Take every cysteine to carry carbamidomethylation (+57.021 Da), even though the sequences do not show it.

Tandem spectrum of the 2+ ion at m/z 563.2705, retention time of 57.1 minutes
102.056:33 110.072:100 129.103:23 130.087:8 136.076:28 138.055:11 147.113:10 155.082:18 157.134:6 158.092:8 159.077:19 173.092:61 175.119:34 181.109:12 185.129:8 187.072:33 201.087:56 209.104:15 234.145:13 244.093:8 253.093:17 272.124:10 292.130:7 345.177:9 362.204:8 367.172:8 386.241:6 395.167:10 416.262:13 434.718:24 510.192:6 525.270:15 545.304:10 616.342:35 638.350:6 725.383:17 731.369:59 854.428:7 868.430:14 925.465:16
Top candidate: DAAHDAEAAVR
ID confidence: secure, 98%
Elemental formula: C45H72N16O18; Calculated mass: 1124.5210 Da; Bonds covered: 7 of 10; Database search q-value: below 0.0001; From protein: MerR HTH family regulatory protein (L490_1840, A0ABR4RC65); Position in protein: 92-102; Taxon: Bordetella bronchiseptica; Observed mass: 1124.526 Da; Order not fixed by the main ion series: D1-A2, A8-V10
Matched peaks:
mz,ion
175.119,y1
416.262,y4
545.304,y5
616.342,y6
731.369,y7
868.430,y8
434.718,y8²⁺
187.072,b2
395.167,b4
510.192,b5
158.092,y1-NH3
159.077,a2
367.172,a4
181.109,AH-CO internal
209.104,AH internal
253.093,HD internal
102.056,imm E
110.072,imm H
Probably co-isolated: AEAESLYQSK, 2+, precursor 563.27. Ions: y1 147.113, b2 201.087, y2 234.145, b3 272.124, y3 362.204, y4 525.270, y5 638.350, y6 725.383, y7 854.428, y8 925.465

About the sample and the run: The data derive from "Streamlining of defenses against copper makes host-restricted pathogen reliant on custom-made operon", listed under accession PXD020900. The analysed material came from Bordetella bronchiseptica. Sample conditions: material: cells; medium: Stainer-Scholte medium. Digestion enzyme: trypsin. Recorded on Q Exactive.